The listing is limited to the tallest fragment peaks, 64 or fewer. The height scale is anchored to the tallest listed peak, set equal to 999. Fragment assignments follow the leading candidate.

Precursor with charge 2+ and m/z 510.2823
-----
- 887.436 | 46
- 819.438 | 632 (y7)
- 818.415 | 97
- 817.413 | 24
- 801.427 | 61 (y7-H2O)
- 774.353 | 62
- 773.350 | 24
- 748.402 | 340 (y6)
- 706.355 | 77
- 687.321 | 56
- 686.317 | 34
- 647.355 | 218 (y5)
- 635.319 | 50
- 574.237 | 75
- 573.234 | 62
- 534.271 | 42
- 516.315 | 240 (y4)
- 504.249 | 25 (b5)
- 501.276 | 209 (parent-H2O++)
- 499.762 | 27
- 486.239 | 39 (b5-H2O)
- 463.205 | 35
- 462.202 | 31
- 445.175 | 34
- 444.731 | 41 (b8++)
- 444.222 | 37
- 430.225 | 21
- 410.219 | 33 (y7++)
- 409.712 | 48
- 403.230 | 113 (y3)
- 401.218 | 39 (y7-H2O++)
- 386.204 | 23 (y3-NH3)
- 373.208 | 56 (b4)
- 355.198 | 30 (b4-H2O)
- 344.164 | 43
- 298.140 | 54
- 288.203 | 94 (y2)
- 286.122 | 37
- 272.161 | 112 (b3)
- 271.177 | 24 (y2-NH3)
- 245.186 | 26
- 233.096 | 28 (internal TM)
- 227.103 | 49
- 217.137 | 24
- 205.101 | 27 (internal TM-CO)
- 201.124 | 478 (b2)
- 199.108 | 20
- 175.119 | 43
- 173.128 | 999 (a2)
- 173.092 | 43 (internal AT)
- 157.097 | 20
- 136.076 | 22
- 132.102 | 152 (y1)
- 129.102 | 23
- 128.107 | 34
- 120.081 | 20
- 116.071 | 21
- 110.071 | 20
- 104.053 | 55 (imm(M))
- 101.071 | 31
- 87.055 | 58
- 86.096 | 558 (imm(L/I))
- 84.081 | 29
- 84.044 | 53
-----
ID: SLATMIDRI (99%)
PTMs: none; Cleavages seen: 7 of 8; From protein: NIF3-like protein 1 (NIF3L1, Q9GZT8); Protein positions: 261-269; Observed mass: 1018.550 Da

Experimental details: Source organism: Homo sapiens. Sample details: run type: fraction series; strain: SK-N-MC expressing HLA-A*02:01; material: cells; health: Ewing sarcoma; treatment: interferon gamma; dose: 100 IU/mL; time: 24 h; extract: HLA class I peptides (bb7.2 immunoprecipitation); fraction: 1. The samples were not digested with a protease. The instrument was Orbitrap Fusion, and the fragmentation method was HCD.